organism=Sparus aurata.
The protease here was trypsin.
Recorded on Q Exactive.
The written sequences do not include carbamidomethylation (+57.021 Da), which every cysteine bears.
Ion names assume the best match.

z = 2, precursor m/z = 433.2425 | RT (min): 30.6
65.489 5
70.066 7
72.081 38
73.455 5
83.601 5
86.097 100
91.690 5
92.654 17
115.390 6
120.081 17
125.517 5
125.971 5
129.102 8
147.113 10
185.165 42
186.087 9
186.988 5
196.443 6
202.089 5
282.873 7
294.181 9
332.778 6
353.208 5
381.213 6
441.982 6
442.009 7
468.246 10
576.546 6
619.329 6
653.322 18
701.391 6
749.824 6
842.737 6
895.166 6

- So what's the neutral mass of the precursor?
  Result 864.470 Da; calc: (m/z − 1.00728) × 2.

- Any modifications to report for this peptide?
  Nope.

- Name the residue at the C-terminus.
  Lysine, K.

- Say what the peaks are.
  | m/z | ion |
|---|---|
| 147.113 | y1 +K |
| 294.181 | y2 +F |
| 381.213 | y3 +S |
| 468.246 | y4 +S |
| 653.322 | y6 +NA |
| 129.102 | y1-H2O |
| 185.165 | a2 |
| 186.087 | NA internal |
| 72.081 | imm(V) |
| 86.097 | imm(L/I) |
| 120.081 | imm(F) |

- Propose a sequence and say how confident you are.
  LVNASSFK
Reliability: very strong, 99%